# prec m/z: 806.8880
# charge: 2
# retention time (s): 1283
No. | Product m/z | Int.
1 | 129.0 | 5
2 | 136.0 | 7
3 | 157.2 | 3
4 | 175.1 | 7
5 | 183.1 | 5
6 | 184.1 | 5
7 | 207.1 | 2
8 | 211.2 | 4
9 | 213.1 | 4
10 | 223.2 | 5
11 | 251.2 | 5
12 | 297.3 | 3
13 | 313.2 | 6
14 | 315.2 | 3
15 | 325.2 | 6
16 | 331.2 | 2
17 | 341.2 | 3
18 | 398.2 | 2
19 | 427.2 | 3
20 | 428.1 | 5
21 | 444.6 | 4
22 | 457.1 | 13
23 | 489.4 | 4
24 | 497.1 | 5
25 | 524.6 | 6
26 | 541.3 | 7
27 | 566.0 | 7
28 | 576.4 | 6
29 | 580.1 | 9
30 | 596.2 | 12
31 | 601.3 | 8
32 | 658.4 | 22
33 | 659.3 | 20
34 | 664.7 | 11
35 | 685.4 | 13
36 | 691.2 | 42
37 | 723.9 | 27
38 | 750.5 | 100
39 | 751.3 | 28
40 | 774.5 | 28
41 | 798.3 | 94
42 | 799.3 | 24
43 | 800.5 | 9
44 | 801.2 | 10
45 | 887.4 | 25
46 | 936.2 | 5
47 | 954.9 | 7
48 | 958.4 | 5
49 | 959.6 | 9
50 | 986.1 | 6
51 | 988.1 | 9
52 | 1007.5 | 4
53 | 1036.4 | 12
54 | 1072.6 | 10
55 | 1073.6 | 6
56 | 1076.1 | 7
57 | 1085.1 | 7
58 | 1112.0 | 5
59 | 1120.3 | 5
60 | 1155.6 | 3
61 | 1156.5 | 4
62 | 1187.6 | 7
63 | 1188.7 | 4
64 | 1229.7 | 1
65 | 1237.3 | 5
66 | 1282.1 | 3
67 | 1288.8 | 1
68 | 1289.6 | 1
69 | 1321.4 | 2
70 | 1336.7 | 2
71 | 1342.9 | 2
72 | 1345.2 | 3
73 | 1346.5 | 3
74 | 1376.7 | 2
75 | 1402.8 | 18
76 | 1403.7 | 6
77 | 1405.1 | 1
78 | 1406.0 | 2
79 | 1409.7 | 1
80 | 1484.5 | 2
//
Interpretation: LPGGTDNASAAGGSGPQR (high)
PTMs: none | Theoretical neutral mass: 1611.7601 Da | Explained intensity: 44% | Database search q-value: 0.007 | Protein: Neuronal pentraxin receptor (Nptxr, B9EIV5) | Location: 36-53 | Taxon: Mus musculus | Neutral mass: 1611.761 Da | Residues the ladder does not order: N7-A8, G13-S14, G15-Q17
Annotated peaks:
m/z 750.5: y(17)++
m/z 798.3: precursor-H2O++
m/z 887.4: y(10)
m/z 658.4: y(7)
m/z 1402.8: y(16)
m/z 1072.6: y(12)
m/z 800.5: y(9)
m/z 601.3: y(6)
m/z 1187.6: y(13)
m/z 175.1: y(1)
m/z 541.3: b(6)
m/z 325.2: b(4)
m/z 1403.7: y(16) isotope
m/z 1073.6: y(12) isotope
m/z 251.2: b(3)-NH3
m/z 211.2: b(2)
m/z 1188.7: y(13) isotope
m/z 1156.5: b(14)
m/z 157.2: y(1)-H2O
m/z 297.3: a(4)
m/z 398.2: a(5)

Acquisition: The sample under study is from Mus musculus. Synaptic membranes from P15 brains; IP with anti-GluD1 or rabbit IgG cross-linked to protein G magnetic beads; on-bead trypsin/LysC digestion, C18 StageTip; nanoLC C18 50 cm, 100 min gradient; Orbitrap Fusion, HCD, ion trap MS/MS. Peptides were produced with trypsin as the protease. How were the spectra acquired? On Orbitrap Fusion Lumos, using HCD. Fragments were measured at unit resolution, so match them within 0.5 m/z.